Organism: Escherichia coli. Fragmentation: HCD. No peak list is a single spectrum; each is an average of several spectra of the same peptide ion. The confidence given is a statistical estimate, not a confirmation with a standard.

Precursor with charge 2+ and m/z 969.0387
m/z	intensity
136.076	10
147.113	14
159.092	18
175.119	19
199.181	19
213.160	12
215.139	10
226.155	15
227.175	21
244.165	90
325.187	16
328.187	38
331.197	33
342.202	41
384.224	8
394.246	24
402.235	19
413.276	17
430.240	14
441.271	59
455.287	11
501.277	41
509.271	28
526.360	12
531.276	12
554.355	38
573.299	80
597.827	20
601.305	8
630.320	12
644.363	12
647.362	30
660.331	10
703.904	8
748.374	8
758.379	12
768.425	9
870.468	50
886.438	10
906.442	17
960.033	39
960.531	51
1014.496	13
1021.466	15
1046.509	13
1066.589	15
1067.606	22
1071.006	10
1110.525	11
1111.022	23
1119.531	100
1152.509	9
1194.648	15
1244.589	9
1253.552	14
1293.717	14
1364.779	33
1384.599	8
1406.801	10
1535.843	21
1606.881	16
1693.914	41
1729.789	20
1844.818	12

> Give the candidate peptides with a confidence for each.
RTSLDSPLPVQVLEASPK (99%)

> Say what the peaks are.
y1 147.113, y2 244.165, y3 331.197, y4 402.235, y5 531.276, y6 644.363, y10 1067.606, y13 1364.779, b5 573.299, b6 660.331, b8 870.468, b10 1066.589, b11 1194.648, b11++ 597.827, b12 1293.717, b12++ 647.362, b13 1406.801, b13++ 703.904, b14 1535.843, b14++ 768.425, b15 1606.881, b16 1693.914, y2-H2O 226.155, y4-H2O 384.224, parent-H2O++ 960.033, parent-NH3++ 960.531, int VL 213.160, int PVQ 325.187, int VLE 342.202

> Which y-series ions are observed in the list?
y1, y2, y3, y4, y5, y6, y10 and y13.

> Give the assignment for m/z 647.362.
Assignment for m/z 647.362: b12++, i.e. the first 12 residues (RTSLDSPLPVQV), charge 2+.

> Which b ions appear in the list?
b5, b6, b8, b10, b11, b12, b13, b14, b15 and b16.

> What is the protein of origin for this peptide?
Sulfate/thiosulfate import ATP-binding protein CysA (cysA, P16676), residues 285 to 302.